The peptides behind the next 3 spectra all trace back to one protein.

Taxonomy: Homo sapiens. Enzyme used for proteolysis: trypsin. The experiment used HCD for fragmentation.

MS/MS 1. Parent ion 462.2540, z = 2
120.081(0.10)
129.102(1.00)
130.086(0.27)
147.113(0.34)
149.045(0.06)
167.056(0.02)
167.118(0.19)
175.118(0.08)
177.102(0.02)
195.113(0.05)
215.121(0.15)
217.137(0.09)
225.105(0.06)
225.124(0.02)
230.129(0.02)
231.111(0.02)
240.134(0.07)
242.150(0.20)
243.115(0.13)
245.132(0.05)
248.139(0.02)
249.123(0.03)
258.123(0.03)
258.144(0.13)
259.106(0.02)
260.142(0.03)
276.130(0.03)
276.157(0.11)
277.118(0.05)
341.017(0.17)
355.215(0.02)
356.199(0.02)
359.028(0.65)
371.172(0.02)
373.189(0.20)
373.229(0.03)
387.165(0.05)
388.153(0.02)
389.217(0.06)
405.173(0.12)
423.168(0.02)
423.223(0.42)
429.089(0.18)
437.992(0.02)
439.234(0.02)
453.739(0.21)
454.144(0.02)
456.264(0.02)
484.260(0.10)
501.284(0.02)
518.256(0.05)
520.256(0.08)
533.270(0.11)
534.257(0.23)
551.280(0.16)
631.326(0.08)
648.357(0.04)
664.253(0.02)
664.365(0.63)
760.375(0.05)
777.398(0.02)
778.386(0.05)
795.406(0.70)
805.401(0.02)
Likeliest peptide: KMIQFEK
Probability correct: 99%
Runners-up: n/a
Fragment annotation: y1 +K (147.113), y2 +E (276.157), y3 +F (423.223), y4 +Q (551.280), y5 +I (664.365), y6 +M (795.406), b2 +KM (260.142), b3 +I (373.229), b4 +Q (501.284), b5 +F (648.357), b6 +E (777.398), y1-H2O (129.102), y1-NH3 (130.086), y2-H2O (258.144), y4-H2O (533.270), y4-NH3 (534.257), y6-NH3 (778.386), b2-NH3 (243.115), b3-H2O (355.215), b3-NH3 (356.199), b4-NH3 (484.260), b5-NH3 (631.326), b6-NH3 (760.375), p-NH3 2+ (453.739), MI-CO internal (217.137), IQ internal (242.150), MI internal (245.132), FE-CO internal (249.123), FE-H2O internal (259.106), FE internal (277.118), MIQ internal (373.189), IQF internal (389.217), IQFE internal (518.256), MIQF internal (520.256), imm(F) (120.081)

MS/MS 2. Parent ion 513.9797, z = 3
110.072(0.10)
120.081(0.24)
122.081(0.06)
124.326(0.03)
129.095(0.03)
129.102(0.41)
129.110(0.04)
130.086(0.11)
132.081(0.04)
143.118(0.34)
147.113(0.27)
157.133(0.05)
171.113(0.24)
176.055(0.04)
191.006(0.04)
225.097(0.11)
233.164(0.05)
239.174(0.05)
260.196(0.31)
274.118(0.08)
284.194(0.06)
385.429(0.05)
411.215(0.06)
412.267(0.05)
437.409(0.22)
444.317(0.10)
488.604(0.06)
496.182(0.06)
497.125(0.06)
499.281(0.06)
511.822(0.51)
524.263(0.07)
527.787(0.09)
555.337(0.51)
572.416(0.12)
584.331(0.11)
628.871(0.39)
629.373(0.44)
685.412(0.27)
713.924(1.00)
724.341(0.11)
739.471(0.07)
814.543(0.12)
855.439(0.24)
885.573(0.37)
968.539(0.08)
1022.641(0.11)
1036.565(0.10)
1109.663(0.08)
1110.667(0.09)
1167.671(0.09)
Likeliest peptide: IGLFSHAEIKAIIK
Probability correct: 99%
Runners-up: n/a
Fragment annotation: y1 +K (147.113), y2 +I (260.196), y4 +AI (444.317), y5 +K (572.416), y7 +EI (814.543), y8 +A (885.573), y9 +H (1022.641), y9 2+ (511.822), y10 +S (1109.663), y10 2+ (555.337), y11 2+ +F (628.871), y12 2+ +L (685.412), y13 2+ +G (713.924), b2 +IG (171.113), b3 +L (284.194), b8 (855.439), b9 +I (968.539), b11 +KA (1167.671), b11 2+ (584.331), y1-H2O (129.102), y1-NH3 (130.086), a2 (143.118), SH internal (225.097), imm(H) (110.072), imm(F) (120.081), y11 2+ isotope (629.373), y10 isotope (1110.667)

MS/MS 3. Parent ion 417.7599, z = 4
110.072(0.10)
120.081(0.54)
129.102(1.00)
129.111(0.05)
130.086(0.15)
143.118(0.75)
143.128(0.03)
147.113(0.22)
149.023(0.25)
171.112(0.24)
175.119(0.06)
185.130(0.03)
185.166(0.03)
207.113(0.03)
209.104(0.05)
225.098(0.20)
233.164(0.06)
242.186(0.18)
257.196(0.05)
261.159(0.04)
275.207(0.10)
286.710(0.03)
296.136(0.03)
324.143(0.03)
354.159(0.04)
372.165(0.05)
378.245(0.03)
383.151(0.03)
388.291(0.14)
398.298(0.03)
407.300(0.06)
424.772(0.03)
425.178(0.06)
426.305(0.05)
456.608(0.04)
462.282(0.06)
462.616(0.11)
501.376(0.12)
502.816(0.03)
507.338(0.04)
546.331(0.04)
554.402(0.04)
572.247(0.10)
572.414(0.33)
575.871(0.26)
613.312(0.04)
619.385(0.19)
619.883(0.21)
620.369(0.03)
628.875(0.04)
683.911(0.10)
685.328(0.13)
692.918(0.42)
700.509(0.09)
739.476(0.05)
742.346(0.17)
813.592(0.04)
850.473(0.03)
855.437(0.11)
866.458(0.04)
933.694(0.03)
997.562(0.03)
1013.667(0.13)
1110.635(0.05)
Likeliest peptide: IGLFSHAEIKAIIKK
Probability correct: 99%
Runners-up: n/a
Fragment annotation: y1 +K (147.113), y2 +K (275.207), y3 +I (388.291), y4 +I (501.376), y5 +A (572.414), y5 2+ (286.710), y6 +K (700.509), y7 +I (813.592), y7 2+ (407.300), y9 +AE (1013.667), y9 2+ (507.338), y10 2+ +H (575.871), y11 2+ +S (619.385), y12 2+ +F (692.918), y12 3+ (462.282), b2 +IG (171.112), b8 (855.437), y1-H2O (129.102), y1-NH3 (130.086), y2-H2O (257.196), y12-H2O 2+ (683.911), a2 (143.118), AI internal (185.130), HA internal (209.104), SH internal (225.098), LF-CO internal (233.164), IK internal (242.186), LF internal (261.159), SHA internal (296.136), FSH internal (372.165), SHAE internal (425.178), IKAI internal (426.305), imm(H) (110.072), imm(F) (120.081), y11 2+ isotope (619.883)

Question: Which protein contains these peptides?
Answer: U3 small nucleolar RNA-associated protein 6 homolog (UTP6, Q9NYH9).

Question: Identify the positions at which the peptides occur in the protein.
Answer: IGLFSHAEIKAIIK (22-35), IGLFSHAEIKAIIKK (22-36), KMIQFEK (513-519).

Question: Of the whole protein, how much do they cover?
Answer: 22 of its 597 residues (4%).